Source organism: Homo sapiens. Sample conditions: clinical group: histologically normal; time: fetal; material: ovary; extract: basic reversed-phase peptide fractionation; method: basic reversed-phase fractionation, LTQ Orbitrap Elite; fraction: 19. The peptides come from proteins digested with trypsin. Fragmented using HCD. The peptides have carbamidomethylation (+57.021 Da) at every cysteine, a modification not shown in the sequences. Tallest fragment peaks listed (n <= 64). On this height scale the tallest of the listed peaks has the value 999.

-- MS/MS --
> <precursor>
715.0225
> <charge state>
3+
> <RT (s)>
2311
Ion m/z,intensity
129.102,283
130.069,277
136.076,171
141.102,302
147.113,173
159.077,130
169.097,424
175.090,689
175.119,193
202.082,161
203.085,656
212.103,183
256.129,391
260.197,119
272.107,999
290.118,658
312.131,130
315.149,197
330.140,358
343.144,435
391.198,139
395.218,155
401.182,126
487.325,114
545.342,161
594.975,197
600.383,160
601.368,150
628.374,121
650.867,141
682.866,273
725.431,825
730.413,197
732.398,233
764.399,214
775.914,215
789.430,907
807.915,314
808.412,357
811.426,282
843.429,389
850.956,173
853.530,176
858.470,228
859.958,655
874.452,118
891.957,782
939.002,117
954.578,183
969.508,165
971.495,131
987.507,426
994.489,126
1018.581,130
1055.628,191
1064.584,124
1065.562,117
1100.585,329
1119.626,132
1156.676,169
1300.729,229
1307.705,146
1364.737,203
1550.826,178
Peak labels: 175.119 y1; 545.342 y5; 789.430 y7; 395.218 y7++; 1018.581 y9; 1119.626 y10; 1307.705 y12; 1364.737 y13; 682.866 y13++; 764.399 y14++; 807.915 y15++; 843.429 y16++; 891.957 y17++; 203.085 b2; 290.118 b3; 725.431 y7-CH4SO; 853.530 y8-CH4SO; 954.578 y9-CH4SO; 1055.628 y10-CH4SO; 1156.676 y11-CH4SO; 1300.729 y13-CH4SO; 650.867 y13-CH4SO++; 732.398 y14-CH4SO++; 1550.826 y15-CH4SO; 775.914 y15-CH4SO++; 859.958 y17-CH4SO++; 272.107 b3-H2O; 343.144 b4-H2O; 175.090 a2; 141.102 int AP-CO; 159.077 int AS; 169.097 int AP; 256.129 int SAP; 136.076 imm Y; 808.412 y15++ isotope
Candidate sequences: {"MASAPASYGSTTTKPM(ox)GLLSR": 0.99}
Modifications: oxidation on M16
Chemical formula: C90H151N25O31S2
Monoisotopic mass: 2142.0449 Da
Precursor mass error: +0.3 ppm
Share of listed intensity explained: 70%
Protein match: Sec1 family domain-containing protein 1 (SCFD1, Q8WVM8)
Position in protein: 502-522
Species: Homo sapiens
Precursor neutral mass: 2142.046 Da
Order taken from the database: M1-A2, S10-T11, T13-K14, P15-M16, G17-S20